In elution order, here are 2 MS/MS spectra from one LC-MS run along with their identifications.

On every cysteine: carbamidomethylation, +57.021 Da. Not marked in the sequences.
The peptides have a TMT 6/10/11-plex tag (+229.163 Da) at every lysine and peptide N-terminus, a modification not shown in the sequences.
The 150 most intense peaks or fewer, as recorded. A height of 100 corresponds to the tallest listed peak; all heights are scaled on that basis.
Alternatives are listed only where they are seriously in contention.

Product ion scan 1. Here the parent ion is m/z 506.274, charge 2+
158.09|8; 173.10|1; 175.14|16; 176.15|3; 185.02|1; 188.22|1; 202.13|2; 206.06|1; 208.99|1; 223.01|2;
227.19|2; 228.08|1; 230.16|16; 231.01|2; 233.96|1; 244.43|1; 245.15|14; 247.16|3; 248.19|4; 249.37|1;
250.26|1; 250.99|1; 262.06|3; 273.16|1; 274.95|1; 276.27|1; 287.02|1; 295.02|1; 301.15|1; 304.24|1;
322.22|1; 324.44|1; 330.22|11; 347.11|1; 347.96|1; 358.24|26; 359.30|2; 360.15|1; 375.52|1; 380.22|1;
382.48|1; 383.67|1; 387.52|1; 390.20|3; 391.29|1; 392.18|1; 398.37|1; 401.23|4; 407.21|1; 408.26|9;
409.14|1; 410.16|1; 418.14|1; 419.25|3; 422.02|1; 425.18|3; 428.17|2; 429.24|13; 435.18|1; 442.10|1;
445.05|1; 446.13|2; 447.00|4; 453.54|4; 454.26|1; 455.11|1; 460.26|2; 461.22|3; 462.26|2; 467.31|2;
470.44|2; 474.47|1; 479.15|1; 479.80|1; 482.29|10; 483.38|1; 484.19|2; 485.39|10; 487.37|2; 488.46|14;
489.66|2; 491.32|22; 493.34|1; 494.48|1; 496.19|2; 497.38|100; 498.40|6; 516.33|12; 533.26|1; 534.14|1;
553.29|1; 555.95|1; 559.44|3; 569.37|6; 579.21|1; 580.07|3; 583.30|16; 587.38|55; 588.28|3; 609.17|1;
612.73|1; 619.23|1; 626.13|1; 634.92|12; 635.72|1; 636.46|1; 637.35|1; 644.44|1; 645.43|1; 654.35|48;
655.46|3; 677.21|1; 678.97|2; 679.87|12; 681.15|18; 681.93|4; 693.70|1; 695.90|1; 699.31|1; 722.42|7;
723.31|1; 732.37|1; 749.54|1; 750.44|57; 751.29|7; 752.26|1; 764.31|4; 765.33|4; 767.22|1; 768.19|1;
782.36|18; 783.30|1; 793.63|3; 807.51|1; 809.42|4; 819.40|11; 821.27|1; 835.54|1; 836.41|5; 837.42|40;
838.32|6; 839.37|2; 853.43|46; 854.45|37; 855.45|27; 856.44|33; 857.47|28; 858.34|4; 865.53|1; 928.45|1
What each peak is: y(1) +R = 175.14; y(2) +S = 262.06; y(3) +Y = 425.18; y(4) +A = 496.19; y(5) +S = 583.30; y(6) +A = 654.35; b(1) +Q = 358.24; b(2) +A = 429.24; b(3) +S = 516.33; b(4) +A = 587.38; b(5) +Y = 750.44; b(6) +S = 837.42; y(1)-NH3 = 158.09; y(2)-NH3 = 245.15; y(3)-NH3 = 408.26; b(4)-H2O = 569.37; b(6)-H2O = 819.40; a(1) = 330.22; a(2) = 401.23; a(3) = 488.46; a(5) = 722.42; a(6) = 809.42; precursor-H2O++ = 497.38; b(1) iso1 = 359.30; y(3)-NH3 iso1 = 409.14; b(4) iso1 = 588.28; y(6) iso1 = 655.46; b(5) iso1 = 751.29; b(6) iso1 = 838.32
Candidate peptides:
  QASAYSR [99%]
Mods: only the fixed ones; Calculated monoisotopic mass: 1010.5348 Da; Explained intensity: 53%; From protein: Transforming growth factor-beta-induced protein ig-h3 (Tgfbi, P82198); Observed mass: 1010.533 Da

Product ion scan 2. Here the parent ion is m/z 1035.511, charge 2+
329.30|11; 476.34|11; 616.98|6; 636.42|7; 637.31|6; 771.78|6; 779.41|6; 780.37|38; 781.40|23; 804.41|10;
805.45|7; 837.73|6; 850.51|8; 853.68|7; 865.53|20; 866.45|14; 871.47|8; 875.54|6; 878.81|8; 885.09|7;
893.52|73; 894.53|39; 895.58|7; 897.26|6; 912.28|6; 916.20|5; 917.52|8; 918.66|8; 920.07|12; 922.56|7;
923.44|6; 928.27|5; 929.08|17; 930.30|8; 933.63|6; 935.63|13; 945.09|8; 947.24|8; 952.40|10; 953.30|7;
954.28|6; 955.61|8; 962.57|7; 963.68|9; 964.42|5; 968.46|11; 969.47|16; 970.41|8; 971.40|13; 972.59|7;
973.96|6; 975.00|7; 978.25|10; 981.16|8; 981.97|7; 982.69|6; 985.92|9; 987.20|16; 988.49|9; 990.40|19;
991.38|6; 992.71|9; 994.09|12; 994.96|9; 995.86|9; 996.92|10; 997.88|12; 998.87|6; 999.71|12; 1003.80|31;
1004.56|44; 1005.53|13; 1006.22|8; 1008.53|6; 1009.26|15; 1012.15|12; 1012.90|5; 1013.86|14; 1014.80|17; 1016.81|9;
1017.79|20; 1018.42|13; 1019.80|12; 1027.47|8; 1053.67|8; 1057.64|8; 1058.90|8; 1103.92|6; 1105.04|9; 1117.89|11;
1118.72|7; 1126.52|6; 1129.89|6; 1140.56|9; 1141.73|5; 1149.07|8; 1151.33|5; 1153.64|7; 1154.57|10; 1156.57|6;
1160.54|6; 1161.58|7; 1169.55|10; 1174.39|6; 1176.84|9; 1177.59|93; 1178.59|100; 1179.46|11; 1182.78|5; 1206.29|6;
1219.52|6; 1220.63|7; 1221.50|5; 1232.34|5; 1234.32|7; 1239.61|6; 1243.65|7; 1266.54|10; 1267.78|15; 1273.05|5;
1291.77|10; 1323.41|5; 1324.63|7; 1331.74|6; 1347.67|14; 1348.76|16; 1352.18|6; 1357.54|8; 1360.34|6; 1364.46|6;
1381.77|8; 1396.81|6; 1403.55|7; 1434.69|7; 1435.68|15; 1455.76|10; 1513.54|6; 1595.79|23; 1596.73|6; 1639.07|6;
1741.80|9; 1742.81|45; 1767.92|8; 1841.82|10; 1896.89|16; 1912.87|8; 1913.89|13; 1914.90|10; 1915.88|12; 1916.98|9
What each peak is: y(6) = 804.41; y(7) +L = 917.52; y(9) +PY = 1177.59; y(11) +GI = 1347.67; y(12) +S = 1434.69; y(14) +FC = 1741.80; y(14)++ = 871.47; b(1) +V = 329.30; b(2) +F = 476.34; b(3) +C = 636.42; b(5) +SG = 780.37; b(6) +I = 893.52; b(7) +P = 990.40; b(8) +Y = 1153.64; b(9) +L = 1266.54; y(9)-NH3 = 1160.54; b(6)-H2O = 875.54; a(6) = 865.53; a(7) = 962.57; b(5) iso1 = 781.40; b(6) iso1 = 894.53; b(7) iso1 = 991.38
Candidate peptides:
  VFCSGIPYLNQEEER [99%]
Mods: only the fixed ones; Calculated monoisotopic mass: 2069.0091 Da; Explained intensity: 25%; From protein: Poly(A)-specific ribonuclease PARN (Parn, Q8VDG3); Observed mass: 2069.007 Da

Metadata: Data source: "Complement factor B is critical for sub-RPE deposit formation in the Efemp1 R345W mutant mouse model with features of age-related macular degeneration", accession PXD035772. In terms of species, the sample is from Mus musculus. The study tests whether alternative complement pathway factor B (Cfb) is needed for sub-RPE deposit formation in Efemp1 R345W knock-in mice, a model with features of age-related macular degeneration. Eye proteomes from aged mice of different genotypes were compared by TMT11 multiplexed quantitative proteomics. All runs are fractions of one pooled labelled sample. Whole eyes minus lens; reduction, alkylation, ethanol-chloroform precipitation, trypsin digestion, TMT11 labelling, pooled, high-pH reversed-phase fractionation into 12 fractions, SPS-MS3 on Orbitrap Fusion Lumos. The peptides come from proteins digested with trypsin. Instrument: Orbitrap Fusion Lumos (fragmentation by CID). Fragment masses are of low resolution, good to about 0.5 m/z.